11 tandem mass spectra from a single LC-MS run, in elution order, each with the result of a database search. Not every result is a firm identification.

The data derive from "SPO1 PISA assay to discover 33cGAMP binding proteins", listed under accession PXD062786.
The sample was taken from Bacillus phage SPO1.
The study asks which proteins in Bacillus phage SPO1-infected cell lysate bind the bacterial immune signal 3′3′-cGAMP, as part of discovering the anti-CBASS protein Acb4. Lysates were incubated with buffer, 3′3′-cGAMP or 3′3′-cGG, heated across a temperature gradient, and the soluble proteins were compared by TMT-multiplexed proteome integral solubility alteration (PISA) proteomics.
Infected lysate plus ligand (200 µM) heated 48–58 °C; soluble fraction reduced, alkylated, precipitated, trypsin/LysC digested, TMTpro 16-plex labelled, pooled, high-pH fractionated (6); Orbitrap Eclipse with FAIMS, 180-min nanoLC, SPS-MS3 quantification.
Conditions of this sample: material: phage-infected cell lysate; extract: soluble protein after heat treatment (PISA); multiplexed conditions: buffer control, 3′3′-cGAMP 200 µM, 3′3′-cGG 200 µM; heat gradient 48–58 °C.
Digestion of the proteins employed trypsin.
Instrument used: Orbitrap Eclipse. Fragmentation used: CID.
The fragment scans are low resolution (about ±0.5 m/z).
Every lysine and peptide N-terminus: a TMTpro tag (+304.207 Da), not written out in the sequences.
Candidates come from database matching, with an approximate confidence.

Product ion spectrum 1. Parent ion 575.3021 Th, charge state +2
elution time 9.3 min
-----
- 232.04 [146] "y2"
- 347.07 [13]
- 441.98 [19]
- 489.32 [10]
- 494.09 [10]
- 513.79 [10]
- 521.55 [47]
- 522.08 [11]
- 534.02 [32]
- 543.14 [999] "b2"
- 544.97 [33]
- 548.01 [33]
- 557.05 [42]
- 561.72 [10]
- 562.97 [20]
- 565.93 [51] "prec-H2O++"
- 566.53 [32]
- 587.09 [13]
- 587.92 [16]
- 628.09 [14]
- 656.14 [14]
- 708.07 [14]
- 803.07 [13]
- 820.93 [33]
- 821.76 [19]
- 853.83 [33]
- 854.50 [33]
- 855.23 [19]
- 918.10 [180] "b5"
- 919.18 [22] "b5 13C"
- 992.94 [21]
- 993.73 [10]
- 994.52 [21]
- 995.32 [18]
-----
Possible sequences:
1) HTIM(+15.99)N(+0.98)GR 95%

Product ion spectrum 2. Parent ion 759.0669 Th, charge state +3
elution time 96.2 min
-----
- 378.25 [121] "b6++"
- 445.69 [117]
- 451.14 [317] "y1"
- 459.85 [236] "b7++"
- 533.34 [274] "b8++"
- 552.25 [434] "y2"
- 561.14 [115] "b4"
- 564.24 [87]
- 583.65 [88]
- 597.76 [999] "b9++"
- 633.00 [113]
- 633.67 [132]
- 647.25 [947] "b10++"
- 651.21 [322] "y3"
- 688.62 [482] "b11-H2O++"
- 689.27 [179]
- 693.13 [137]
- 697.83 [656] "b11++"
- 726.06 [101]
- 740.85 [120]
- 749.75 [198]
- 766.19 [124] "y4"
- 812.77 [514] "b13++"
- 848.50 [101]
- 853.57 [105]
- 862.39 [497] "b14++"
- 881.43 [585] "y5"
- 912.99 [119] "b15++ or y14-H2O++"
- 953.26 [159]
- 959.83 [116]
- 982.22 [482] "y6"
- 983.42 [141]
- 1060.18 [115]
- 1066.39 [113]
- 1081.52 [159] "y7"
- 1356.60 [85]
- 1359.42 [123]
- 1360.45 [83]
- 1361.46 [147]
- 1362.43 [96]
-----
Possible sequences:
1) GAGAHGYFEVTN(+0.98)DVTK 98%

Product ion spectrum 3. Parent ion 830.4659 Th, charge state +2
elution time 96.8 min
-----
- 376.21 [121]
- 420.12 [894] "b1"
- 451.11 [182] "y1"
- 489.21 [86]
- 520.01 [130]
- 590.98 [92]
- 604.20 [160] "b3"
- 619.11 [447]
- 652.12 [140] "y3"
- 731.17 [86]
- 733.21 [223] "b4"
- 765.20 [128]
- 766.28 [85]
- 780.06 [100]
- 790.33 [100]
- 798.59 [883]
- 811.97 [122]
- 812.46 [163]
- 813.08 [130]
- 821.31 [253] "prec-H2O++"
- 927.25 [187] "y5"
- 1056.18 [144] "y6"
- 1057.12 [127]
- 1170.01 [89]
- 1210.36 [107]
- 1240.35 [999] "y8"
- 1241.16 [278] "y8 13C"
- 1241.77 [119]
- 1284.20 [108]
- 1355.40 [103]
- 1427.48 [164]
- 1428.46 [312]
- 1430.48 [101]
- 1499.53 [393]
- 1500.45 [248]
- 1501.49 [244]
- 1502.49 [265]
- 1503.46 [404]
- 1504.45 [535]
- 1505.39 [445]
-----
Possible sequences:
1) N(+0.98)ALEQFNSK 95%

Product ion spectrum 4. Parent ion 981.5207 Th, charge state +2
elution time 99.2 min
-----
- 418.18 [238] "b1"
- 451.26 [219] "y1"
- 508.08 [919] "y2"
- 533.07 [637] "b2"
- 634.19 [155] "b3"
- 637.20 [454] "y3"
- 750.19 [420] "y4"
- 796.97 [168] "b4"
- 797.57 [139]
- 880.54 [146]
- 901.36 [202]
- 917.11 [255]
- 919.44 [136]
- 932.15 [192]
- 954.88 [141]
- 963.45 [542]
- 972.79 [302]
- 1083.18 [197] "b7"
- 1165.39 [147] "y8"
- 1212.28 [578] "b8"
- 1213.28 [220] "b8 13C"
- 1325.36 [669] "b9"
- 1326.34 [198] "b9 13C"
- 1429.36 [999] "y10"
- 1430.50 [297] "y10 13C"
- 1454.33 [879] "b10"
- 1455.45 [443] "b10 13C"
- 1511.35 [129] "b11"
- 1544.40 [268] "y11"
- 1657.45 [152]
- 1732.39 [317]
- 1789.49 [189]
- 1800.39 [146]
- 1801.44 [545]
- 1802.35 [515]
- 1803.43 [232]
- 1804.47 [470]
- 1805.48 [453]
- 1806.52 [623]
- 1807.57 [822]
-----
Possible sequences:
1) LDTM(+31.99)TANEIEGK 90%

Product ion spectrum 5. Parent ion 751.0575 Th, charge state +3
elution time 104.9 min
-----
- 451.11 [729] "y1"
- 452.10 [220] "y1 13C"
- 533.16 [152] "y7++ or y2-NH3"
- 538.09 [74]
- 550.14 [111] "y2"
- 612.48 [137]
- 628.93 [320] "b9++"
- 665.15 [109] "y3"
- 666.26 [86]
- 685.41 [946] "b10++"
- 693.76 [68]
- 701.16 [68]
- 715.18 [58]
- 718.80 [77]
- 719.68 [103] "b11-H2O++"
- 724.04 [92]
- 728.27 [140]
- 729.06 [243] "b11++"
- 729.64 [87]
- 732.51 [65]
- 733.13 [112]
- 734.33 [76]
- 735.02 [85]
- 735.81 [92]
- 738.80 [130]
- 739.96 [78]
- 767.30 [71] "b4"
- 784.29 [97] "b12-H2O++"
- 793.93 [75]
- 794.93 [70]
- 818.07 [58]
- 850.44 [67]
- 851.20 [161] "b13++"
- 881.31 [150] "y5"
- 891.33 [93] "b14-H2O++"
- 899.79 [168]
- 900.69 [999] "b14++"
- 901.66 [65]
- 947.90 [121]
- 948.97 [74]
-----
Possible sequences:
1) AYEVSSDEAISEDVK selected as M+1 99%

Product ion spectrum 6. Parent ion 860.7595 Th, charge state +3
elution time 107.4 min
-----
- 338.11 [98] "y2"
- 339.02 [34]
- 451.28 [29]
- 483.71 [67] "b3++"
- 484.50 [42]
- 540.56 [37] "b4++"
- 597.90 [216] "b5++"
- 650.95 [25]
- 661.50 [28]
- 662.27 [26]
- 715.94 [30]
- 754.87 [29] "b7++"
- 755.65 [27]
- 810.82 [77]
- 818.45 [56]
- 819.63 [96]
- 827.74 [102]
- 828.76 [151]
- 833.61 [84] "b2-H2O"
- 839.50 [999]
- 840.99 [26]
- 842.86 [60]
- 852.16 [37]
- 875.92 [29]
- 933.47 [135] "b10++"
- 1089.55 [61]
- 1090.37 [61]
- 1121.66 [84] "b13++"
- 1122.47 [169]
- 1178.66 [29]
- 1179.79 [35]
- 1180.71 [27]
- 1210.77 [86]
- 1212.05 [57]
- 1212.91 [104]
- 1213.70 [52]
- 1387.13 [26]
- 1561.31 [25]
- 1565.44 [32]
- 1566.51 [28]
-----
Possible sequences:
1) KNDIDQWQLDM(+15.99)DDYR selected as M+1 70%
2) KNDIDQ(+0.98)WQLDM(+15.99)DDYR 5%
3) KN(+0.98)DIDQWQLDM(+15.99)DDYR 5%
4) KNDIDQWQ(+0.98)LDM(+15.99)DDYR 5%

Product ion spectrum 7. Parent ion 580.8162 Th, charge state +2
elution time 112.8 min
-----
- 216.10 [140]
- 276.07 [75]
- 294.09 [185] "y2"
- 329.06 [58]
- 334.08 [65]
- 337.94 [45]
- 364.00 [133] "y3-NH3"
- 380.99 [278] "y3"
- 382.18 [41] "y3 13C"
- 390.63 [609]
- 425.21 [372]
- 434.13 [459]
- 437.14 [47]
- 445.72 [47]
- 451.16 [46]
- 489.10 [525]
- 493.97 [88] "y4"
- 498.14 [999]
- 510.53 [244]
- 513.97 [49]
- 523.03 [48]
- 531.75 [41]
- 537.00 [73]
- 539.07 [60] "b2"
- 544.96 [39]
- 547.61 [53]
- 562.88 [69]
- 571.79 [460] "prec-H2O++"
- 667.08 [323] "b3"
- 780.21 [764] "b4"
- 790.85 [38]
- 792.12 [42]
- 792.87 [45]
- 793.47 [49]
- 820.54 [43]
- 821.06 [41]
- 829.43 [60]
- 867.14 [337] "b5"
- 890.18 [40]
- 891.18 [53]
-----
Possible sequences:
1) AYQISQF 90%

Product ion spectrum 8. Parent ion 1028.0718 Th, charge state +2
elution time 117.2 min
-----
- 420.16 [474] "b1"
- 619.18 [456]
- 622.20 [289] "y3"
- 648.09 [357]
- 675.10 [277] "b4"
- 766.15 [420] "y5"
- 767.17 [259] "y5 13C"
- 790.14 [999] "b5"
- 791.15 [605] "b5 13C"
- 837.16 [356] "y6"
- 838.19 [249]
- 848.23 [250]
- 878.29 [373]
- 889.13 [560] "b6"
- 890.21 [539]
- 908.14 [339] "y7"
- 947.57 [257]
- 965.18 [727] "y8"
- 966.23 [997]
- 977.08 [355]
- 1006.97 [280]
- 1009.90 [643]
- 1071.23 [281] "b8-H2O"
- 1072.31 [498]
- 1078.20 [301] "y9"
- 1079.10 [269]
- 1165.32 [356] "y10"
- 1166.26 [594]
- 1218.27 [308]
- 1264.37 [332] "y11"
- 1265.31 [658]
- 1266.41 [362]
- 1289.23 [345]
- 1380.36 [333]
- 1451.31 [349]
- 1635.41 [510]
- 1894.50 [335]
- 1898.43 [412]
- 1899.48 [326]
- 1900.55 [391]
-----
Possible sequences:
1) DALADVSIGAAGSNGK selected as M+1 99%

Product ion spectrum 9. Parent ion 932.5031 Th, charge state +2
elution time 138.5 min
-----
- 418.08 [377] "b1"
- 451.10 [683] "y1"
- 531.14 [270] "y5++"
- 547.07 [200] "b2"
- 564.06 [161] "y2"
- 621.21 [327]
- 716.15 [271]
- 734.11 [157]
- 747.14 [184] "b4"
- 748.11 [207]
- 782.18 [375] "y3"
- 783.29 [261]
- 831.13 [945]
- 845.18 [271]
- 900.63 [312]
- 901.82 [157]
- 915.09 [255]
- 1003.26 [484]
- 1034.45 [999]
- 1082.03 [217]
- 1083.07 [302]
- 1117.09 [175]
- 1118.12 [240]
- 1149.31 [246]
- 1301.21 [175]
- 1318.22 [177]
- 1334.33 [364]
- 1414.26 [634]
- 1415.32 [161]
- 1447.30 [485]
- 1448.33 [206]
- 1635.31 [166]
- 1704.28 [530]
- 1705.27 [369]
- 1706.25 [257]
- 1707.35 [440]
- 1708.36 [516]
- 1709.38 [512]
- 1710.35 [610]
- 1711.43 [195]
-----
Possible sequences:
1) LEAEGYDW(+31.99)IK 40%

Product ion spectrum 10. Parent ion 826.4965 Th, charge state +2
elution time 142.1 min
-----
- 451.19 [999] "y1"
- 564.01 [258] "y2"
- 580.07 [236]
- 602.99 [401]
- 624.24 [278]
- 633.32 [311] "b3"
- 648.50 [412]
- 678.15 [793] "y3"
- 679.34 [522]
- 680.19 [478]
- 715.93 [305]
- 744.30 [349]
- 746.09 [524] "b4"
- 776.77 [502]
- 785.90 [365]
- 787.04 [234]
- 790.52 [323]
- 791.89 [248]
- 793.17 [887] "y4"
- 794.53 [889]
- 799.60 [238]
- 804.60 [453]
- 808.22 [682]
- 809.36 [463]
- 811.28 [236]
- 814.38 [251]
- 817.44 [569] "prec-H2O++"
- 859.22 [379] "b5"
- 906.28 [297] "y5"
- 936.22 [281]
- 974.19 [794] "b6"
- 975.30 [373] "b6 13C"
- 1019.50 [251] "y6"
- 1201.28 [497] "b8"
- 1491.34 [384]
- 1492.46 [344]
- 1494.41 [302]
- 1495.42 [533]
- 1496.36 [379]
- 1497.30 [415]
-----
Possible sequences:
1) AQELIN(+0.98)NLK 95%

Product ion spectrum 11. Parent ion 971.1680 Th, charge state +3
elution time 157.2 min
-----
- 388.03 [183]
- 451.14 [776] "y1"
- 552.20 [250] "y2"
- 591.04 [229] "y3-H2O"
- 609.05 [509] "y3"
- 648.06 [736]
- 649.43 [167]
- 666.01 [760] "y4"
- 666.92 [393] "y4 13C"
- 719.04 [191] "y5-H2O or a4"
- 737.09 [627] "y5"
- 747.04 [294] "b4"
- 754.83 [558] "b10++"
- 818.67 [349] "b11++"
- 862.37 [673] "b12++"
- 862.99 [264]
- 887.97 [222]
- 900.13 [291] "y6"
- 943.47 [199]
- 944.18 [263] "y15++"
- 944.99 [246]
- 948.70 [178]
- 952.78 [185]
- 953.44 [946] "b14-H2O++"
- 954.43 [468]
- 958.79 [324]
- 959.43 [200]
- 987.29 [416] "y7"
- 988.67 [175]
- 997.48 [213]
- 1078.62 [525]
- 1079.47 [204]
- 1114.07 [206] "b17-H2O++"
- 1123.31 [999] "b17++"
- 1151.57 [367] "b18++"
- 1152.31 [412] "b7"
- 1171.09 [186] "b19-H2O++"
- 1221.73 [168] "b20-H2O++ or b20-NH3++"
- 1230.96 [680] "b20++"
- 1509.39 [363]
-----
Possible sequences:
1) DTLIEM(+15.99)EQDLQSSISYAGGTK selected as M+1 99%